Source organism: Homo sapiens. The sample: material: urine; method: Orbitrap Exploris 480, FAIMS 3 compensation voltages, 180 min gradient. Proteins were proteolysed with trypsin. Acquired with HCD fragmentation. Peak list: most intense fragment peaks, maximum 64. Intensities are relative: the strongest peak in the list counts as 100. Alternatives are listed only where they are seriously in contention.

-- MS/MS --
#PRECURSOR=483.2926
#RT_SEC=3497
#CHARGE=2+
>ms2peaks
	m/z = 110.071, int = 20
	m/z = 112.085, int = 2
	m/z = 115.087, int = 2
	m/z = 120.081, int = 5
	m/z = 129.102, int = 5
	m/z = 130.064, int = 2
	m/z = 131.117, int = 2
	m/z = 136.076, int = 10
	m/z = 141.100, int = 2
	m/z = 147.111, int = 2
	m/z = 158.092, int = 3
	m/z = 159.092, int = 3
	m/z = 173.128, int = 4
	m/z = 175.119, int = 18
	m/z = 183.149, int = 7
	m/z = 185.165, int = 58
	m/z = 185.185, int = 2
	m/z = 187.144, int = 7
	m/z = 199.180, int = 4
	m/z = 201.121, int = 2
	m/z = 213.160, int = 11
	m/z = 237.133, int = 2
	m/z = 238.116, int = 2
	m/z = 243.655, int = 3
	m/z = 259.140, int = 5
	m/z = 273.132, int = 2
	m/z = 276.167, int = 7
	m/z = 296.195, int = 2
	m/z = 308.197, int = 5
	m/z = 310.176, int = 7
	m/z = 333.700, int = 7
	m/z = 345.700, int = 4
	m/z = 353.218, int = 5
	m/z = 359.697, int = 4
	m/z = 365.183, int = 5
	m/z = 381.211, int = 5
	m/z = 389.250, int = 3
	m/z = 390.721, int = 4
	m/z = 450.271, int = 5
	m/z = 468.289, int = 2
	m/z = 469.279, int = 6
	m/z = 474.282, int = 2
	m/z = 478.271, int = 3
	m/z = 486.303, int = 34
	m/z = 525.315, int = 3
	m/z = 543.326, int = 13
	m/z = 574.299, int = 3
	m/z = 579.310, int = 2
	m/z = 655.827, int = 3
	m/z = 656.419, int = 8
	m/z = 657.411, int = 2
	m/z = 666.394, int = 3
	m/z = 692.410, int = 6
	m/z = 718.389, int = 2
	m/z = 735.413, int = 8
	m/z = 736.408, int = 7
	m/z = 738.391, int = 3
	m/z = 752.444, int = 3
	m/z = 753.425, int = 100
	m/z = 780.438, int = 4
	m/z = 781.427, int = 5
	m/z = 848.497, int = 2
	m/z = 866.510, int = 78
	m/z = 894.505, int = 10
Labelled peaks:
* 112.085 = immonium R-NH3
* 158.092 = y1-NH3+
* 175.119 = y1+
* 185.165 = a2+
* 213.160 = b2+
* 243.655 = y4++
* 259.140 = y2-NH3+
* 276.167 = y2+
* 310.176 = b3+
* 365.183 = internal-N(-17.03)LGP
* 381.211 = internal-LN(-17.03)LG
* 389.250 = y3+
* 468.289 = y4-H2O+
* 469.279 = y4-NH3+
* 486.303 = y4+
* 525.315 = y5-H2O+
* 543.326 = y5+
* 735.413 = y7-H2O+
* 753.425 = y7+
* 848.497 = y8-H2O+
* 866.510 = y8+
Possible identities: {"VLN(-17.03)LGPITR": "moderate, 75%"}
Observed mass: 964.571 Da